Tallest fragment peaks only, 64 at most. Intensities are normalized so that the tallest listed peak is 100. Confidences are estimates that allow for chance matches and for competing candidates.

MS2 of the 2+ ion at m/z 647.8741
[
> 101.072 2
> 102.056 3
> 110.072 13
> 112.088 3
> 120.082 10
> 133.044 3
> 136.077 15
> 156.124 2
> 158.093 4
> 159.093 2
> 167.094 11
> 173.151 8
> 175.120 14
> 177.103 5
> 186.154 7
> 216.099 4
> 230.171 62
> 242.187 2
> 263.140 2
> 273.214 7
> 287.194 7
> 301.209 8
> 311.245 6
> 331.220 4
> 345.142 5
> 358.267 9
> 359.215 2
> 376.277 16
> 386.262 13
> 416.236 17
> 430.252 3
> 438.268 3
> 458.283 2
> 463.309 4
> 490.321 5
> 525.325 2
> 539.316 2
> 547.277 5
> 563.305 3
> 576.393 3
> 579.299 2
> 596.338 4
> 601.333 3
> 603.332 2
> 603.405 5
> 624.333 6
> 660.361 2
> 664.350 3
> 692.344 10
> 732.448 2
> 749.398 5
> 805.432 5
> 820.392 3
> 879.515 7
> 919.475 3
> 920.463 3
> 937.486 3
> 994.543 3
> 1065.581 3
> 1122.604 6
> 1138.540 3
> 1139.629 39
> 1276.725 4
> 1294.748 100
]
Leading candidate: (+229.16)-ADFELNK(+229.16) (99%)
PTMs: a TMT 6/10/11-plex tag on the N-terminus and a TMT 6/10/11-plex tag on K7
Theoretical neutral mass: 1293.7334 Da
Matched intensity: 53%
Bond coverage: 6 of 6
Neutral mass: 1293.734 Da
Order not shown by the fragments: none
Peak identities: y1 376.277 | y2 490.321 | y3 603.405 | y4 732.448 | y5 879.515 | y6 994.543 | b1 301.209 | b2 416.236 | b3 563.305 | b4 692.344 | b5 805.432 | b6 919.475 | y1-H2O 358.267 | a1 273.214 | a4 664.350 | parent 1294.748 | immonium E 102.056 | immonium F 120.082 | tag ion 230.171

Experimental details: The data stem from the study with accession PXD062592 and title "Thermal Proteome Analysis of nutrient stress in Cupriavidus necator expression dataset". Organism of origin: Cupriavidus necator H16. Experimental condition: strain: H16; material: cells. The protease here was trypsin. Measured on Q Exactive. Multiply charged fragments may be listed at their singly charged m/z, since the data were charge-deconvoluted.